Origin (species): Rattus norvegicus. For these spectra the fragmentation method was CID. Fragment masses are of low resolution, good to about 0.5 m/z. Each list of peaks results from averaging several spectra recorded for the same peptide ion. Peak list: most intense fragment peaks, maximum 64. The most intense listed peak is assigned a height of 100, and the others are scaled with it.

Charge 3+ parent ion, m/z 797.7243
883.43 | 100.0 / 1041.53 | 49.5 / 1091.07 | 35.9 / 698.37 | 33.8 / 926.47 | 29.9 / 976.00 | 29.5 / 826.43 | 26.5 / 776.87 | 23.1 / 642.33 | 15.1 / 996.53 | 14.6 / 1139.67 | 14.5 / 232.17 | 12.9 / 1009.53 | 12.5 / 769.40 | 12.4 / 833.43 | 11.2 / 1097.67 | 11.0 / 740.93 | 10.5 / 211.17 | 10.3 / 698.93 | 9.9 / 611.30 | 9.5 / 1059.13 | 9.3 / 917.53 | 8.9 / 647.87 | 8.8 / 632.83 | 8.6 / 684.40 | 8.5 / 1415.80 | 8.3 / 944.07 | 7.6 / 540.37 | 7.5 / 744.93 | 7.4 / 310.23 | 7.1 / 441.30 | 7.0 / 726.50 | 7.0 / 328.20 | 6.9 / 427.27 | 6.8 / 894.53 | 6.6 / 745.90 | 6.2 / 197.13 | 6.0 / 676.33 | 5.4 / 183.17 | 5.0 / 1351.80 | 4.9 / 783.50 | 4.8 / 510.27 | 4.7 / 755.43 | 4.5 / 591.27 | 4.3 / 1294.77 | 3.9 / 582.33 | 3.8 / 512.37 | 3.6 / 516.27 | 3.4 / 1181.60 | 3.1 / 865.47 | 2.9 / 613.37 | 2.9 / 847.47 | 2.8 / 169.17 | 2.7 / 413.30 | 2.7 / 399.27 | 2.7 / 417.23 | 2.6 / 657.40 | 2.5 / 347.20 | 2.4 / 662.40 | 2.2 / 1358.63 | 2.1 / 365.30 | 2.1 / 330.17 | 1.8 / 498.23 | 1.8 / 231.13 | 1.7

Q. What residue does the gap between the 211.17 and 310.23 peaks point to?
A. The gap comes to 99.06. The residue that fits is valine (V), residue mass 99.07.

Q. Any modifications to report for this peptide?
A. Yes, this peptide carries oxidation on M12.

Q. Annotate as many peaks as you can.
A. 232.17 y2, 347.20 y3, 510.27 y4, 611.30 y5, 698.37 y6, 769.40 y7, 826.43 y8, 883.43 y9, 996.53 y10, 1097.67 y11, 1358.63 y14, 1415.80 y15, 776.87 y16++, 833.43 y17++, 926.47 y18++, 976.00 y19++, 1041.53 y20++, 1091.07 y21++, 1139.67 y22++, 211.17 b2, 310.23 b3, 441.30 b4, 540.37 b5, 726.50 b6, 1294.77 b12, 647.87 b12++, 783.50 b15++, 847.47 b17++, 330.17 y3-NH3, 865.47 y9-H2O, 642.33 y13-H2O++, 917.53 y18-H2O++, 183.17 a2, 413.30 a4

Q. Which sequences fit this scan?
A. LPVMVWIHGGGM[+15.9949]TLGGASTYDGR - 0.99